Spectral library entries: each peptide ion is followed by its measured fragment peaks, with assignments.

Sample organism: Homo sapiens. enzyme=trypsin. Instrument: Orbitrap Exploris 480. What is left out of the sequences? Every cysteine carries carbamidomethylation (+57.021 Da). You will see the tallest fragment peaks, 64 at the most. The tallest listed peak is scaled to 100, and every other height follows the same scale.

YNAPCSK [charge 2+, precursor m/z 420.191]
120.080(11)
127.087(3)
129.102(79) y1-H2O
130.066(4)
130.087(11) y1-NH3
133.043(5) Imm-C(cam)
134.060(3)
135.068(4)
136.076(100) Imm-Y
141.103(4)
147.044(7)
147.112(14) y1
159.092(6)
175.120(3)
186.088(2) int(NA)
188.071(6)
204.134(2)
205.096(2)
226.450(46)
233.092(18)
234.145(6) y2
246.119(4) y4(2+)
246.154(2)
250.118(3) a2
257.198(5)
258.091(7) int(PC)
260.142(5)
261.088(8) b2-NH3
263.991(2)
275.208(8)
278.115(13) b2
288.566(3)
291.198(2)
302.084(10)
319.111(35)
343.112(5)
371.109(3)
388.132(5)
389.117(5)
394.177(10) y3
406.249(5)
416.297(5)
426.145(3)
434.138(5)
473.218(4) y4-H2O
491.229(29) y4
493.286(14)
494.282(4)
529.379(3)
562.265(19) y5
565.174(3)
578.234(4)
659.279(12) y6-NH3
676.307(13) y6
683.353(3)
Estimated confidence: near certain, 99%

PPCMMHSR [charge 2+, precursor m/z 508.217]
125.107(9)
126.055(6)
129.102(15)
133.043(4) Imm-C(cam)
136.076(4)
142.123(26)
147.113(6)
152.106(12)
169.134(10)
173.129(5)
175.119(13) y1
183.113(4)
185.129(6)
187.144(80)
195.113(4) b2
197.128(31)
201.123(8)
204.134(30)
215.139(52)
225.124(3)
226.437(18)
226.469(12)
230.096(9)
254.150(12)
258.091(12)
262.151(6) y2
267.116(4)
272.160(20)
301.150(4)
310.213(15)
319.161(39)
355.198(5)
357.252(4)
360.200(6)
371.227(9)
385.248(9)
389.130(4) int(PCM)
399.216(6)
402.651(5) y6-NH3(2+)
411.166(9) y6(2+)
418.230(27)
459.691(70) y7(2+)
468.280(5)
486.267(5)
499.215(4) precursor-H2O(2+)
530.251(11) y4
531.318(20)
599.341(3)
602.350(35)
661.290(27) y5
671.348(10)
689.383(100)
784.453(8)
802.275(4)
802.467(83)
821.320(35) y6
823.317(4)
841.436(7)
885.502(4)
901.347(6) y7-NH3
903.515(38)
913.503(7)
918.374(54) y7
970.478(4)
Estimated confidence: near certain, 99%